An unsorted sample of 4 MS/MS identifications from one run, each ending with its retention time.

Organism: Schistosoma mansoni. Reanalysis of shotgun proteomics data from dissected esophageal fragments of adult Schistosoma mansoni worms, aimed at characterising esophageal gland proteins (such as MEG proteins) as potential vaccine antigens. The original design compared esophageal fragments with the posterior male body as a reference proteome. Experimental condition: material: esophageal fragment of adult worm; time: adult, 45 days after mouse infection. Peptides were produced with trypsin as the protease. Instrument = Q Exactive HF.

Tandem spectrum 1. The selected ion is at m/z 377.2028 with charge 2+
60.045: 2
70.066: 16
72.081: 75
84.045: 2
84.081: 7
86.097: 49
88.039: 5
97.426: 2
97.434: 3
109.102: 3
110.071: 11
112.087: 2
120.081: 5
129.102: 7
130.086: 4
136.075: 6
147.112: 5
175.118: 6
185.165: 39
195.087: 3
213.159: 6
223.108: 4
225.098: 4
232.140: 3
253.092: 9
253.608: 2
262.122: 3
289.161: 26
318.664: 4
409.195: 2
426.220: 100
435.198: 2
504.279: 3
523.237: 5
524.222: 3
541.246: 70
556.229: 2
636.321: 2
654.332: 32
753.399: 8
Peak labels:
y1 +R 175.12
y2 +G 232.14
y3 +G 289.16
y4 +H 426.22
y5 +D 541.25
y6 +L 654.33
b2 +VL 213.16
y4-NH3 409.20
y5-H2O 523.24
y5-NH3 524.22
y5-H2O++ 262.12
y6-H2O 636.32
y6-H2O++ 318.66
a2 185.17
precursor 753.40
internal-HG 195.09
internal-DH-CO 225.10
internal-DH 253.09
V immonium 72.08
L/I immonium 86.10
D immonium 88.04
H immonium 110.07
R-NH3 immonium 112.09
Best candidate: VLDHGGR
Confidence: 99%
Next best: -
Elution time: 26.4 minutes

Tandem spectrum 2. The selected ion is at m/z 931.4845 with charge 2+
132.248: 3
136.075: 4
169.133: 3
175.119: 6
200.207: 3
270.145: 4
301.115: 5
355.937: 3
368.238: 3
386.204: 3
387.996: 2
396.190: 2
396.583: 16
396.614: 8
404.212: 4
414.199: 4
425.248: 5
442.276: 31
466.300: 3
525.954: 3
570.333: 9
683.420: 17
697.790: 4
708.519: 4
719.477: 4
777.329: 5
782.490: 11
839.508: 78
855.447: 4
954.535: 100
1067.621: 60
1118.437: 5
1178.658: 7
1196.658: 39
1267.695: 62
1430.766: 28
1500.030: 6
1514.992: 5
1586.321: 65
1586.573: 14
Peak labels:
y1 +R 175.12
y4 +PVA 442.28
y5 +Q 570.33
y6 +L 683.42
y7 +V 782.49
y8 +G 839.51
y9 +N[+0.9840] 954.54
y10 +L 1067.62
y11 +E 1196.66
y12 +A 1267.70
y13 +Y 1430.77
y4-NH3 425.25
y11-H2O 1178.66
b4-H2O 301.12
b5-H2O 414.20
b8-H2O 777.33
Y immonium 136.08
Best candidate: GSSSLYAELN[+0.9840]GVLQPVAR
Confidence: 99%
Next best: -
Elution time: 62.0 minutes

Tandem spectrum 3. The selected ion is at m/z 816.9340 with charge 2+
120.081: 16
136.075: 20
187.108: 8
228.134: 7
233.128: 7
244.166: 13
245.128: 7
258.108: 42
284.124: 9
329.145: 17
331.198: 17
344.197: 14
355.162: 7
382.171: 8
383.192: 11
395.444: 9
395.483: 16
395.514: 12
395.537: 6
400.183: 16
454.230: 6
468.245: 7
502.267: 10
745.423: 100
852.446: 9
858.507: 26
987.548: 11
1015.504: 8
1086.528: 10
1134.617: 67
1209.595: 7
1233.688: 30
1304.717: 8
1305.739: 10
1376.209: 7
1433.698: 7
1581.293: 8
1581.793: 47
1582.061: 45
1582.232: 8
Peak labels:
y2 +PK 244.17
y3 +S 331.20
y7 745.42
y8 +I 858.51
y9 +E 987.55
y10 +F 1134.62
y11 +V 1233.69
y12 +A 1304.72
b3 +AGE 258.11
b4 +A 329.15
b5 +A 400.18
b5-H2O 382.17
internal-PF 245.13
internal-PFV 344.20
internal-PFVAS 502.27
F immonium 120.08
Best candidate: AGEAAVFEIPFVASPK
Confidence: 99%
Next best: -
Elution time: 72.6 minutes

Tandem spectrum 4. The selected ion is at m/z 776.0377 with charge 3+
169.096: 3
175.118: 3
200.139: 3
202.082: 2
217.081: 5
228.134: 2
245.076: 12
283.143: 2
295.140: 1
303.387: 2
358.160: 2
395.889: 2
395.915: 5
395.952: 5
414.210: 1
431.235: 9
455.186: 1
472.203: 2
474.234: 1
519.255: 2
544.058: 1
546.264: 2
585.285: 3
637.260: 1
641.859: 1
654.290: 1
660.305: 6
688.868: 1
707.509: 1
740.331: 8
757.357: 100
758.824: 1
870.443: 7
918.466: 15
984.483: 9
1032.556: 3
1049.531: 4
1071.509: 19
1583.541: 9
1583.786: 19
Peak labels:
y1 +R 175.12
y3 +QQ 431.24
y4 +D 546.26
y5 +N 660.31
y6 +P 757.36
y7 +I 870.44
y8 +N 984.48
y9 +S 1071.51
b2 +DE 245.08
b3 +L 358.16
b4 +N 472.20
b5 +L 585.29
y3-NH3 414.21
y6-NH3 740.33
a2 217.08
internal-LN-CO 200.14
internal-SN 202.08
internal-LN 228.13
internal-PNDQ 455.19
Best candidate: DELNLNTNNNLSNIPNDQQR
Confidence: 99%
Next best: -
Elution time: 52.3 minutes